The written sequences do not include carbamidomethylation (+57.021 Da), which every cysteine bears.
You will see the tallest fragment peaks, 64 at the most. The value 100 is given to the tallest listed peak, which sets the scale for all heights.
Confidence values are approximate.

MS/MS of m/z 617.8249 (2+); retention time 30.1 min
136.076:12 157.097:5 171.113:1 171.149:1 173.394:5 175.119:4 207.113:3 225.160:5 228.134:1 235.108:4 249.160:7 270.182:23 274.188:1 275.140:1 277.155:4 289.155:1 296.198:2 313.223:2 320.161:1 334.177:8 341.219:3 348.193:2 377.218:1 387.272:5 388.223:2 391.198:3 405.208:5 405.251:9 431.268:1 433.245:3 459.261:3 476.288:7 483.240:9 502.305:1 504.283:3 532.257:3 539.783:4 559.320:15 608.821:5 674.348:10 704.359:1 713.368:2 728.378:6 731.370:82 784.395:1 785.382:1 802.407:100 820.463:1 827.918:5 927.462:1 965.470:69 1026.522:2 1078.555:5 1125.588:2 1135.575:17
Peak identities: 136.08: immonium Y | 157.10: b2 | 171.11: internal-GL | 175.12: y1 | 207.11: internal-YA-CO | 235.11: internal-YA | 249.16: internal-LY-CO | 270.18: b3 | 274.19: y2 | 277.16: internal-LY | 334.18: internal-GLY | 348.19: internal-LYA | 387.27: y3 | 405.25: a4 | 433.25: b4 | 476.29: a5 | 483.24: y9^2 | 504.28: b5 | 539.78: y10^2 | 559.32: y5 | 608.82: prec-H2O^2 | 674.35: y6 | 731.37: y7 | 784.40: y8-H2O | 785.38: y8-NH3 | 802.41: y8 | 965.47: y9 | 1078.56: y10 | 1135.58: y11
Best hit: VGLYAGDGDLVR (0.99)
PTMs: none | Molecular formula: C54H87N15O18 | Mass error: -0.1 ppm | Intensity explained: 87% | Bond coverage: 10 of 11 | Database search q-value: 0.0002 | Protein: LL-diaminopimelate aminotransferase (dapL, A0A0D8FVU1) | Protein positions: 232-243 | Protein's organism: Ferrimicrobium acidiphilum | Neutral mass: 1233.635 Da | Stretches of unproven order: G8-D9

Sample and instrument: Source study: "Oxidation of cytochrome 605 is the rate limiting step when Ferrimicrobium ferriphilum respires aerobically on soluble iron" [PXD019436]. Material from Ferrimicrobium acidiphilum DSM 19497 was analysed. Sample details: run type: fraction series; strain: DSM 19497; material: cells; fraction: basic reverse phase fraction 07. Digestion enzyme: trypsin. The spectra come from Orbitrap Fusion, and fragmentation was by HCD.